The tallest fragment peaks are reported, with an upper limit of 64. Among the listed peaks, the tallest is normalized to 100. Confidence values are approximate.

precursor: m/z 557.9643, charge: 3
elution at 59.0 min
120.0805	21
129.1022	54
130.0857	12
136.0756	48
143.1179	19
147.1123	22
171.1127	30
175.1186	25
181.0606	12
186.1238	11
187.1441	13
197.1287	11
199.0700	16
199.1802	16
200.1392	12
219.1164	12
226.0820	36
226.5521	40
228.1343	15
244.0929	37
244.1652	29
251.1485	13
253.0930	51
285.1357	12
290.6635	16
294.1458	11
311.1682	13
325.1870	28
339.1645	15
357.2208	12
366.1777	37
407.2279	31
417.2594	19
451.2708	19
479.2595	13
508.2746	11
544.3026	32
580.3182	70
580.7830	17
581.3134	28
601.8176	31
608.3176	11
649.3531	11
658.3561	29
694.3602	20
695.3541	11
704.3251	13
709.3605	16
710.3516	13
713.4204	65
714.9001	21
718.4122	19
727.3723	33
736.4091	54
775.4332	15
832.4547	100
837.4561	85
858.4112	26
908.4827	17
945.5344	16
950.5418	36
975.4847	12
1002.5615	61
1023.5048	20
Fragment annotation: 147.1123 -> y1 | 417.2594 -> y3 | 580.3182 -> y4 | 290.6635 -> y4++ | 736.4091 -> y6 | 837.4561 -> y7 | 950.5418 -> y8 | 544.3026 -> y9++ | 601.8176 -> y10++ | 658.3561 -> y11++ | 714.9001 -> y12++ | 244.0929 -> b2 | 129.1022 -> y1-H2O | 130.0857 -> y1-NH3 | 649.3531 -> y11-H2O++ | 226.0820 -> b2-H2O | 339.1645 -> b3-H2O | 975.4847 -> b9-H2O | 366.1777 -> int(IDH) | 479.2595 -> int(LIDH) | 136.0756 -> imm(Y)
Assignment: ENLIDHLTGVYNRK - 99%
Elemental formula: C73H118N22O23
Mass error: -1.8 ppm
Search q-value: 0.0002
Taxon: Fervidobacterium pennivorans
Measured neutral mass: 1670.871 Da
Apparently also in the isolation window: IGIGGPITYPK (2+), giving 171.1127 -> b2 | 244.1652 -> y2 | 407.2279 -> y3 | 508.2746 -> y4 | 718.4122 -> y6 | 775.4332 -> y7 | 832.4547 -> y8 | 945.5344 -> y9 | 1002.5615 -> y10

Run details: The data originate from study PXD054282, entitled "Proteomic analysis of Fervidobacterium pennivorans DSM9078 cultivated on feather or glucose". Sample from Fervidobacterium pennivorans DSM 9078. Proteins were subjected to digestion with trypsin. For these measurements the instrument was Orbitrap Exploris 480.